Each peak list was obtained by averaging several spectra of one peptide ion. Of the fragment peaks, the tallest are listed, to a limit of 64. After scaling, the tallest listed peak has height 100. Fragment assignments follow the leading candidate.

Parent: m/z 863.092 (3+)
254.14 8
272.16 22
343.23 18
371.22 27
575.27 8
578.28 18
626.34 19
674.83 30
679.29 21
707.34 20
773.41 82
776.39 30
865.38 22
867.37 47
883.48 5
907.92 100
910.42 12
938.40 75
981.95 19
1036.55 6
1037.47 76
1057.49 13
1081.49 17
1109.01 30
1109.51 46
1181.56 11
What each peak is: b3+ at 272.16, a4+ at 343.23, b4+ at 371.22, b7+ at 626.34, y6+ at 707.34, b8+ at 773.41, y7+ at 867.37, y17++ at 907.92, y8+ at 938.40, y9+ at 1037.47, y21++ at 1109.01, y21++ M+1 at 1109.51
Putative peptide: ASLVPSAFPPGTDPNVVAC[+57.0215]FQAADR
Confidence: high
Next best: none
Modified residues: carbamidomethylation on C19 | Formula: C114H175N31O36S | Share of listed intensity explained: 72% | Bonds covered: 8 of 24

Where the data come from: Organism: Zea mays. The peptide ions were fragmented by CID.